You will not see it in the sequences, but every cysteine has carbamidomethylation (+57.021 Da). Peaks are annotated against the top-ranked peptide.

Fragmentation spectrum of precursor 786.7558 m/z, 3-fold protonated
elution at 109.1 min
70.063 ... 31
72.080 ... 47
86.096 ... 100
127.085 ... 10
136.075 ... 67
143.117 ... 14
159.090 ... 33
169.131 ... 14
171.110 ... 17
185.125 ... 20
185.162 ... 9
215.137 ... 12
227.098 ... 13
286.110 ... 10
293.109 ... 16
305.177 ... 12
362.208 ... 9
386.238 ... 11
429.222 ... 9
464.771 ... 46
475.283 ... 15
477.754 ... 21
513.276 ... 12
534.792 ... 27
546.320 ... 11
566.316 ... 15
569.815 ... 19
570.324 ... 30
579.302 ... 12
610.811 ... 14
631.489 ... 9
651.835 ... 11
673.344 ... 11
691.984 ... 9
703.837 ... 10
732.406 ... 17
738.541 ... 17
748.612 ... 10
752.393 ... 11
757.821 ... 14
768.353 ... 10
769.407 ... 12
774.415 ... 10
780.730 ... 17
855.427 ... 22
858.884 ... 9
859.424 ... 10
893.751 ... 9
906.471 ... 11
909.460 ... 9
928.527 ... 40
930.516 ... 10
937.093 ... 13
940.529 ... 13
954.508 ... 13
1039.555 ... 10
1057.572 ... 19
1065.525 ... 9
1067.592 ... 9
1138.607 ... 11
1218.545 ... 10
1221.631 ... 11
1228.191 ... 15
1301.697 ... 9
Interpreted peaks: y3 (305.18), y4 (362.21), y5 (475.28), y6 (546.32), y7 (732.41), y9 (928.53), y9^2 (464.77), y10 (1057.57), y11^2 (610.81), b4 (513.28), b7 (855.43), b8 (954.51), b9 (1067.59), b10 (1138.61), b11 (1301.70), y10-H2O (1039.56), a2 (185.16), imm P (70.06), imm V (72.08), imm L/I (86.10), imm Y (136.08), imm W (159.09)
Likeliest peptide: VLNWDNIVLAYEPVWAIGTGK
Probability: 0.99
Mods: none
Elemental formula: C112H168N26O30
Monoisotopic mass: 2357.2420 Da
Precursor error: +1.5 ppm
Bonds covered: 12 of 20
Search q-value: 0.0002
From protein: Triosephosphate isomerase (L484_025239, W9S4U6)
Residues: 155-175
Measured neutral mass: 2357.246 Da
Stretches of unproven order: V1-W4, D5-I7, P13-V14, T19-K21

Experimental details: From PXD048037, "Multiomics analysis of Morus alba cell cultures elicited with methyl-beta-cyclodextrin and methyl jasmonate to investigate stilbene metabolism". The sample originates from Morus alba. Conditions of this sample: material: suspension culture cells; extract: total protein, phenol extraction, tryptic digest. Enzyme: trypsin. MS2 spectra: CID, acquired on 6550 iFunnel Q-TOF LC/MS.